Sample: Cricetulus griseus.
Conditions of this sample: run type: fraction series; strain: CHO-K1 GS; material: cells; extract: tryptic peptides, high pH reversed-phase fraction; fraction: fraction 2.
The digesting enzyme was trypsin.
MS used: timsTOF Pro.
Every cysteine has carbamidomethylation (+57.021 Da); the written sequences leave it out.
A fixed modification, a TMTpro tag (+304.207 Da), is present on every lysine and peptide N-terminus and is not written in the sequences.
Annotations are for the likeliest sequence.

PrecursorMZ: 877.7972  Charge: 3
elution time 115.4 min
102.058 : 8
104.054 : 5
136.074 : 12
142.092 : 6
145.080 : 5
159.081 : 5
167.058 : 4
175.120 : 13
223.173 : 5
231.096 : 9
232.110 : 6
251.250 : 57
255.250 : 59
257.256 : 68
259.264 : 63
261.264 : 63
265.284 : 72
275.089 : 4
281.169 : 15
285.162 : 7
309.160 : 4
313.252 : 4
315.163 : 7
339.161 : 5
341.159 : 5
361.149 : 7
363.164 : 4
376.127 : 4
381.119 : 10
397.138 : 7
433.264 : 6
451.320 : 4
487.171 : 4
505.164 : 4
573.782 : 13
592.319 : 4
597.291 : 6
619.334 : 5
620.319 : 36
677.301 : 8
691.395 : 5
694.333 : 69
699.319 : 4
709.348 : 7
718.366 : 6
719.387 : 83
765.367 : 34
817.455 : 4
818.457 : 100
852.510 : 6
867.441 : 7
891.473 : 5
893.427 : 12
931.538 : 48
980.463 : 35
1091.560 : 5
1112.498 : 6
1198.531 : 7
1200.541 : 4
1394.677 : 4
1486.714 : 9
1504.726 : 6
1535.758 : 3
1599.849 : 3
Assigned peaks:
451.320: y1 +K
852.510: y5
891.473: b5
1394.677: b10
1091.560: y19-NH3(2+)
104.054: imm(M)
Peptide candidates:
- QVETEESGMVAAATASSNLK [60%]
- QKEQEQVMEAQERSFR [10%]
Likely also present: DAEVVLCGGTESMSQAPYCVR (3+, m/z 878.41): y1 175.120, b3 620.319, y5 694.333, b4 719.387, y6 765.367, b5 818.457, y7 893.427, b6 931.538, y8 980.463, y10 1198.531